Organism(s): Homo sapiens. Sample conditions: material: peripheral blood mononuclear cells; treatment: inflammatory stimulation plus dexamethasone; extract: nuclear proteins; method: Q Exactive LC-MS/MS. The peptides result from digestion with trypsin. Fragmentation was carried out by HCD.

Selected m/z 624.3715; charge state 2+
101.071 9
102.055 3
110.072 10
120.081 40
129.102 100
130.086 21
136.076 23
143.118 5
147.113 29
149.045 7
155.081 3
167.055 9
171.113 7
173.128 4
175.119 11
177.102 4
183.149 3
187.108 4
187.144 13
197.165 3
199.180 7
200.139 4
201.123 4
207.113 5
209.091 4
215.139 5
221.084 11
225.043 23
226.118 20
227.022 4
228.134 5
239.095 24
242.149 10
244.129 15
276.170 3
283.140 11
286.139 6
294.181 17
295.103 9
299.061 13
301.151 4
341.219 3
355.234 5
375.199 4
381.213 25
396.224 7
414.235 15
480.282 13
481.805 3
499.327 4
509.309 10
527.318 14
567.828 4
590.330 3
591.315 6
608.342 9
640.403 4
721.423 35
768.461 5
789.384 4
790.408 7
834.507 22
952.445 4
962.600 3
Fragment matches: 147.113 -> y1 +K; 294.181 -> y2 +F; 381.213 -> y3 +S; 480.282 -> y4 +V; 608.342 -> y5 +Q; 721.423 -> y6 +L; 834.507 -> y7 +I; 962.600 -> y8 +K; 481.805 -> y8++; 567.828 -> y10++ +GD; 171.113 -> b2 +LG; 286.139 -> b3 +D; 414.235 -> b4 +K; 527.318 -> b5 +I; 640.403 -> b6 +L; 768.461 -> b7 +Q; 129.102 -> y1-H2O; 130.086 -> y1-NH3; 276.170 -> y2-H2O; 590.330 -> y5-H2O; 591.315 -> y5-NH3; 396.224 -> b4-H2O; 509.309 -> b5-H2O; 143.118 -> a2; 499.327 -> a5; 187.108 -> int VS; 200.139 -> int QV-CO; 228.134 -> int QV; 242.149 -> int LQ; 244.129 -> int DK; 301.151 -> int GDK; 341.219 -> int LQV; 355.234 -> int ILQ; 101.071 -> immonium Q; 120.081 -> immonium F
What it could be:
1. LGDKILQVSFK | 99%
Mods: none | Chemical formula: C58H98N14O16 | Precursor error: -0.1 ppm | Intensity explained: 65% | Cleavages seen: 10 of 10 | Taxon: Homo sapiens | Neutral mass: 1246.728 Da | Stretches of unproven order: none